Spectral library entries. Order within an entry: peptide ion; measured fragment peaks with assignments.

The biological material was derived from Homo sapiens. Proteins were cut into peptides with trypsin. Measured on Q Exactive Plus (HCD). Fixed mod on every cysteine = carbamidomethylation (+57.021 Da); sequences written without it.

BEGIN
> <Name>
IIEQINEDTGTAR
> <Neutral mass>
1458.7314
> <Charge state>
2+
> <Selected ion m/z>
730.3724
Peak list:
1) [101.071, 0.114] "Q immonium"
2) [175.118, 0.281] "y1"
3) [199.180, 0.894] "a2"
4) [216.097, 0.720]
5) [227.175, 0.481] "b2"
6) [240.097, 0.272] "internal-EQ-H2O"
7) [258.107, 0.271] "internal-EQ"
8) [273.117, 0.455]
9) [344.192, 0.235]
10) [356.218, 0.122] "b3"
11) [371.192, 0.199] "internal-IEQ"
12) [372.187, 0.356]
13) [484.274, 0.248] "b4"
14) [505.272, 0.240] "y5"
15) [620.298, 0.228] "y6"
16) [687.299, 0.196]
17) [749.339, 0.173] "y7"
18) [789.344, 0.236]
19) [860.382, 0.600]
20) [863.384, 1.000] "y8"
21) [973.462, 0.587]
22) [974.482, 0.415]
23) [976.467, 0.684] "y9"
24) [988.438, 0.303]
25) [1086.549, 0.584]
26) [1104.525, 0.375] "y10"
27) [1233.568, 0.832] "y11"
28) [1234.549, 0.265]
END
Certainty: secure